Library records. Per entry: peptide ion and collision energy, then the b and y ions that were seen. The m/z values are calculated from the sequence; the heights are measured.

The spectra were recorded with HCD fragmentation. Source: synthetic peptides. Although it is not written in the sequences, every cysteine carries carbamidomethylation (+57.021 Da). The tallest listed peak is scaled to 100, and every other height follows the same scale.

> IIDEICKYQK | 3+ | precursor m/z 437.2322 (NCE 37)
147.113 38 y1
227.175 11 b2
275.171 19 y2
342.202 5 b3
363.684 11 y5²⁺
420.226 24 y6²⁺
438.235 67 y3
471.245 5 b4
484.747 5 y7²⁺
542.261 15 y8²⁺
566.330 34 y4
598.803 2 y9²⁺
726.360 100 y5
839.444 37 y6
968.487 13 y7
1083.514 26 y8

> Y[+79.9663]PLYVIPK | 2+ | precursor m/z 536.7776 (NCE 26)
147.113 8 y1
244.166 97 y2
341.090 36 b2
357.250 25 y3
366.736 6 y6²⁺
415.263 100 y7²⁺
454.174 18 b3
456.318 25 y4
617.237 16 b4
619.381 66 y5
716.305 23 b5
732.465 46 y6
829.390 23 b6
829.518 8 y7
926.442 2 b7

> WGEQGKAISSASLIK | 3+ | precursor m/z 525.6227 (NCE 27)
147.113 10 y1
244.108 5 b2
260.197 5 y2
309.695 1 y6²⁺
353.211 4 y7²⁺
373.151 4 b3
435.727 3 b8²⁺
460.313 6 y4
531.350 7 y5
537.830 8 y11²⁺
601.859 15 y12²⁺
618.382 17 y6
666.380 16 y13²⁺
686.326 1 b6
694.891 100 y14²⁺
705.414 62 y7
757.363 10 b7
818.498 13 y8
870.447 1 b8
889.535 18 y9
1074.652 1 y11

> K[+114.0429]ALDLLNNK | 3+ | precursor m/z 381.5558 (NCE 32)
147.113 100 y1
261.156 48 y2
314.182 54 b2
375.199 71 y3
427.266 30 b3
488.283 82 y4
542.293 39 b4
601.367 24 y5
655.377 15 b5
716.394 27 y6

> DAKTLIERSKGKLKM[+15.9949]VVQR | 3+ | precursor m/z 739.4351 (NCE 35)
175.119 100 y1
187.071 15 b2
303.178 10 y2
315.166 20 b3
388.726 10 y6²⁺
402.246 17 y3
416.214 44 b4
445.268 7 y7²⁺
501.314 29 y4
529.298 14 b5
537.826 8 y9²⁺
600.341 3 b11²⁺
648.350 24 y5
664.388 20 b12²⁺
720.930 14 b13²⁺
723.440 8 y12²⁺
776.445 24 y6
784.978 14 b14²⁺
787.962 14 y13²⁺
844.504 25 y14²⁺
889.529 14 y7
901.046 31 y15²⁺
951.570 66 y16²⁺
1015.617 7 y17²⁺
1142.653 7 b10

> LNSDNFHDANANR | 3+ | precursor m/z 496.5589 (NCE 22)
228.134 17 b2
315.166 1 b3
360.199 1 y3
399.186 3 y7²⁺
472.720 3 y8²⁺
474.242 2 y4
529.742 8 y9²⁺
545.279 2 y5
587.255 8 y10²⁺
630.771 100 y11²⁺
660.306 4 y6
687.793 60 y12²⁺
797.365 2 y7

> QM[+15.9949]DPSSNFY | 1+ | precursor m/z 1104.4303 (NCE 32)
182.081 3 y1
276.101 22 b2
329.150 28 y2
391.128 31 b3
575.213 6 b5
617.257 4 y5
662.245 10 b6
714.309 100 y6
776.288 15 b7
829.336 15 y7
923.356 12 b8

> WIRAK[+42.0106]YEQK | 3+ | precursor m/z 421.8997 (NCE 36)
147.113 100 y1
275.171 32 y2
300.171 3 b2
404.214 5 y3
482.764 20 y7²⁺
527.309 29 b4
539.306 74 y8²⁺
567.277 15 y4
697.414 15 b5
808.420 12 y6
860.478 3 b6

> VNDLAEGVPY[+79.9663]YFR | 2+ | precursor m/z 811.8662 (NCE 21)
175.119 2 y1
214.119 4 b2
329.146 10 b3
442.230 9 b4
513.267 11 b5
642.309 11 b6
699.331 9 b7
705.310 2 y11²⁺
762.332 2 y12²⁺
798.399 37 b8
825.333 100 y5
924.402 9 y6
981.423 36 y7
1110.466 19 y8
1181.503 20 y9
1294.587 2 y10
1409.614 3 y11

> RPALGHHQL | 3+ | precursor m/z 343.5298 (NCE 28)
132.102 12 y1
254.161 17 b2
260.160 1 y2
267.643 1 y4²⁺
316.685 1 b6²⁺
325.198 100 b3
385.214 16 b7²⁺
397.219 13 y3
438.282 7 b4
449.244 9 b8²⁺
495.304 14 b5
534.278 4 y4
591.300 9 y5
632.363 67 b6
704.384 2 y6
769.422 7 b7